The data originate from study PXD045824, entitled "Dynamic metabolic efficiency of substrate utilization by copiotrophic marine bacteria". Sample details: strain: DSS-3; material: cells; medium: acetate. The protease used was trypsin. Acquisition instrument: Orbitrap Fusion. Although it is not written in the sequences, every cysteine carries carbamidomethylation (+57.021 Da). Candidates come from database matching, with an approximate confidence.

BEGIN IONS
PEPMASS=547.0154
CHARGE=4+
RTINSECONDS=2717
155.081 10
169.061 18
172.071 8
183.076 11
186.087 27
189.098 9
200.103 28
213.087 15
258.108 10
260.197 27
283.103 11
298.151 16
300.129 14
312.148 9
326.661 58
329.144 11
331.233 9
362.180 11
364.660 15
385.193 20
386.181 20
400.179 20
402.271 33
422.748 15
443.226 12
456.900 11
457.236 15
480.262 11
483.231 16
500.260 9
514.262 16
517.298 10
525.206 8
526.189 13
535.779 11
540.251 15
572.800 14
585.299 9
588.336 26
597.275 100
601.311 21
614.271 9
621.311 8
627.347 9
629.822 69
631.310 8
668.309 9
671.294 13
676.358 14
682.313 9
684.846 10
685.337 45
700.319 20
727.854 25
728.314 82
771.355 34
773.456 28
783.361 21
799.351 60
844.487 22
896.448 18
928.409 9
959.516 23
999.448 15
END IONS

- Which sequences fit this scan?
  GGGGRPDMAQGGGQDAGKADAAIK
How sure: very high

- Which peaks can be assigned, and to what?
  260.197	y(2) +IK
331.233	y(3) +A
402.271	y(4) +A
517.298	y(5) +D
588.336	y(6) +A
773.456	y(8) +GK
844.487	y(9) +A
422.748	y(9)++
959.516	y(10) +D
480.262	y(10)++
572.800	y(12)++ +GQ
601.311	y(13)++ +G
629.822	y(14)++ +G
172.071	b(3) +GGG
385.193	b(5) +GR
597.275	b(7) +PD
728.314	b(8) +M
364.660	b(8)++
799.351	b(9) +A
400.179	b(9)++
535.779	y(11)-NH3++
621.311	y(14)-NH3++
684.846	y(15)-H2O++
685.337	y(15)-NH3++
700.319	a(8)
771.355	a(9)
186.087	QG internal
200.103	AQ internal
213.087	PD internal
258.108	ADA internal
300.129	QGGG internal
329.144	ADAA internal

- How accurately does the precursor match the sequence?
  We calculate m/z 547.0158, so the error is -0.8 ppm.

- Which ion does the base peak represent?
  m/z 597.275 corresponds to b(7), i.e. the first 7 residues (GGGGRPD), charge 1+.